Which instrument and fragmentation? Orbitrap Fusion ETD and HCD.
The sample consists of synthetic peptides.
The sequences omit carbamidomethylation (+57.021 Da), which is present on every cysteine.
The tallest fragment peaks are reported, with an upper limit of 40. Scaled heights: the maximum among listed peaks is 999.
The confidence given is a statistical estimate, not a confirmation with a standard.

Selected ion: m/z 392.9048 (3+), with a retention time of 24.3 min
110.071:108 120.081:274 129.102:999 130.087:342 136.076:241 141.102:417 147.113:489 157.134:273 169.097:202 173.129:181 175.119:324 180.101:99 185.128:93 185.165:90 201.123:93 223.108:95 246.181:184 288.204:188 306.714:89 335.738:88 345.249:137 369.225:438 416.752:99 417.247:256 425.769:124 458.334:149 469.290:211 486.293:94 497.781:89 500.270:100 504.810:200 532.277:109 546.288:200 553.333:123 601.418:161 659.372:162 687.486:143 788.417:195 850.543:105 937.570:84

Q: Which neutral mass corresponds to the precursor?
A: Result 1175.693 Da; calc: (m/z − 1.00728) × 3.

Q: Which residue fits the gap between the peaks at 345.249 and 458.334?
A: The match is leucine or isoleucine (L/I): gap 113.085, residue mass 113.084.

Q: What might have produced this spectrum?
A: APASYTKIVVK, probability 99%

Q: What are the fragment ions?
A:
129.102	y1-18
130.087	y1-17
136.076	imm. Y
141.102	a2
147.113	y1
169.097	b2
173.129	y3^2
246.181	y2
345.249	y3
369.225	y10^3
425.769	y7^2
458.334	y4
469.290	y8^2
504.810	y9^2
553.333	y10^2
687.486	y6
850.543	y7
937.570	y8